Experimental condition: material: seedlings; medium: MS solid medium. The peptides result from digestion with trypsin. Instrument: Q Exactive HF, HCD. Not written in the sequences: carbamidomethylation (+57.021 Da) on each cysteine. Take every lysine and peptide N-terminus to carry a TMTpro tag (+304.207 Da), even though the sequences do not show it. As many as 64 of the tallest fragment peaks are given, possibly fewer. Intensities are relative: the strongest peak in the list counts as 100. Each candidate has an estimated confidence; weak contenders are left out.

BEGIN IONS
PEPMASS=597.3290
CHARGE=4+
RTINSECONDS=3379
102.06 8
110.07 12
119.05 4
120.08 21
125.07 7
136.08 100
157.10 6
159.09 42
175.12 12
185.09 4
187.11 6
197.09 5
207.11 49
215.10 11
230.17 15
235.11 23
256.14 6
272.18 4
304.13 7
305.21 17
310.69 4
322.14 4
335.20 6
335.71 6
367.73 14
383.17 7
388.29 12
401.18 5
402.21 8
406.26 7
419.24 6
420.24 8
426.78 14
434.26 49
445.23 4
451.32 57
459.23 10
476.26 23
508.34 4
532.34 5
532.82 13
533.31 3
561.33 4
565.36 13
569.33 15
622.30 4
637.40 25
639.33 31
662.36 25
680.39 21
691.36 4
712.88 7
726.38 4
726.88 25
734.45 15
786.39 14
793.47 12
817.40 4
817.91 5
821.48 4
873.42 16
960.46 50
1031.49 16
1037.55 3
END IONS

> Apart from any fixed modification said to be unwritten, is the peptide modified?
Modifications to report: none.

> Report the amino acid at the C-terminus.
Lysine, symbol K.

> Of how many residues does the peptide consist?
Number of residues: 13.

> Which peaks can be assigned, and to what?
imm(E) (102.06) | imm(W) (159.09) | tag ion (305.21) | y2-NH3++ (310.69) | y3++ (367.73) | b1 (420.24) | b2++ (426.78) | y1 (451.32) | b4++ (532.82) | b5++ (561.33) | y2 (637.40) | b7++ (662.36) | b8++ (726.88) | y3 (734.45) | y4 (821.48)

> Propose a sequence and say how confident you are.
* DKPDGSDEISPWK: 90%

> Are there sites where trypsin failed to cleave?
There are none.

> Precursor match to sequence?
-5.4 ppm, based on a calculated m/z of 597.3322.

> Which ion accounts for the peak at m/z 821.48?
That's y4 at m/z 821.48, in other words the last 4 residues (SPWK), charge 1+.

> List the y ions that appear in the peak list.
y1, y2, y3 and y4.